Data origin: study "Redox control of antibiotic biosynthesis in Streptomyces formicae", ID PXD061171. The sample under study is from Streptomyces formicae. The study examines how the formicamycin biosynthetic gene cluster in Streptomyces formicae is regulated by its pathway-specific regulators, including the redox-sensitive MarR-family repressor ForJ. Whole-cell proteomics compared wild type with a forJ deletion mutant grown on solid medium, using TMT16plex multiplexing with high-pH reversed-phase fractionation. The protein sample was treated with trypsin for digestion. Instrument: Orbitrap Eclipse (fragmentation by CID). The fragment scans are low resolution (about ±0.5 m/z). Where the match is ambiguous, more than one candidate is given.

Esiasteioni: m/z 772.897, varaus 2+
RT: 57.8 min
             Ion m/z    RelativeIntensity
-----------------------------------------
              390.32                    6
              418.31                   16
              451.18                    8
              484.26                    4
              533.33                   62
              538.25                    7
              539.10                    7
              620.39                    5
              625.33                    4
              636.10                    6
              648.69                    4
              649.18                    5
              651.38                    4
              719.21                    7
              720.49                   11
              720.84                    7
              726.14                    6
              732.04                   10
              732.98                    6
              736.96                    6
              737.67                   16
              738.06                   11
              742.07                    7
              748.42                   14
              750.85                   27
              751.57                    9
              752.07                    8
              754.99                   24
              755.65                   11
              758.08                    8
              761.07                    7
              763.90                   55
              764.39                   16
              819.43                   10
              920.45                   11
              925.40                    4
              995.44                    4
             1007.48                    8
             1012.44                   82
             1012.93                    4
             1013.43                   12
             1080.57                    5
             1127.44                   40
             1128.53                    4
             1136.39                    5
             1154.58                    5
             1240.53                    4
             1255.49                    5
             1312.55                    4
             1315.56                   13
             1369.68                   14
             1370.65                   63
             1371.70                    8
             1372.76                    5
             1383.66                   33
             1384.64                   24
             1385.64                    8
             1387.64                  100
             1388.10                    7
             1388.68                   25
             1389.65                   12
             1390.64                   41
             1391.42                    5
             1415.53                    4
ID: [TMTpro]-LDSQATSFTDR
Chance of being right: 99%
PTMs: a TMTpro tag on the N-terminus
Calculated mass: 1543.7803 Da
Backbone bonds with an ion: 10 of 10
Protein's organism: Streptomyces formicae
Precursor neutral mass: 1543.779 Da
Order not fixed by the main ion series: none
Identified fragments: y4 at 538.25; y5 at 625.33; y8 at 925.40; y9 at 1012.44; y10 at 1127.44; b1 at 418.31; b2 at 533.33; b3 at 620.39; b4 at 748.42; b5 at 819.43; b6 at 920.45; b7 at 1007.48; b8 at 1154.58; b9 at 1255.49; b10 at 1370.65; y9-NH3 at 995.44; a1 at 390.32; a4 at 720.49; parent-H2O++ at 763.90; y10 M+1 at 1128.53; b10 M+1 at 1371.70